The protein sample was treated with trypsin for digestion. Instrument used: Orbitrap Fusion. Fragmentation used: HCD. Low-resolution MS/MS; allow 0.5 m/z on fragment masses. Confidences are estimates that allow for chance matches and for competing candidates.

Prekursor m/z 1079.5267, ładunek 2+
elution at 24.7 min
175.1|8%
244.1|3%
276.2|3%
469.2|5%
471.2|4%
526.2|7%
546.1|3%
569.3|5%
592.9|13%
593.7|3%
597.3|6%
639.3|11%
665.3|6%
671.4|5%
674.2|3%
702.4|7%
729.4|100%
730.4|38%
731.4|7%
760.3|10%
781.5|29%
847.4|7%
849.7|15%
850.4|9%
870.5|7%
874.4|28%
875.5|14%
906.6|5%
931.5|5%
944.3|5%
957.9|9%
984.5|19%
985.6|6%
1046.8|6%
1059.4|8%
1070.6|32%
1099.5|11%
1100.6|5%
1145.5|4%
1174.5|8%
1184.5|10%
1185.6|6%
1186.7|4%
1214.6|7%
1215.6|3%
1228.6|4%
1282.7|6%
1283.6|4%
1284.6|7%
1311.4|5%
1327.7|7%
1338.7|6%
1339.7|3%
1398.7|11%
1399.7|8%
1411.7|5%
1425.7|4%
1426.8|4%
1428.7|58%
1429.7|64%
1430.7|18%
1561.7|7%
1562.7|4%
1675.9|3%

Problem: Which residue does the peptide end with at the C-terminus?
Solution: R, arginine.

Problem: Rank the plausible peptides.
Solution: SGVTDHYALDDHHALHLTR (confidence 99%)

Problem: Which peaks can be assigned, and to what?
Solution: y1 +R (175.1) | y2 +T (276.2) | y4 +HL (526.2) | y5 +L (639.3) | y7 +HA (847.4) | y8 +H (984.5) | y9 +D (1099.5) | y10 +D (1214.6) | y11 +L (1327.7) | y12 +A (1398.7) | y13 +Y (1561.7) | y13^2 (781.5) | y14^2 +H (850.4) | y16^2 +TD (957.9) | b3 +SGV (244.1) | b6 +TDH (597.3) | b7 +Y (760.3) | b9 +AL (944.3) | b10 +D (1059.4) | b11 +D (1174.5) | b12 +H (1311.4) | a6 (569.3) | prec-H2O^2 (1070.6) | y8+i (985.6) | y9+i (1100.6) | y10+i (1215.6) | y12+i (1399.7) | y13+i (1562.7)

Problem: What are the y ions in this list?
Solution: y1, y2, y4, y5, y7, y8, y9, y10, y11, y12, y13, y14 and y16.

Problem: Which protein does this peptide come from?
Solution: Methylcrotonoyl-CoA carboxylase beta chain, mitochondrial (Mccc2, Q3ULD5), residues 270 to 288.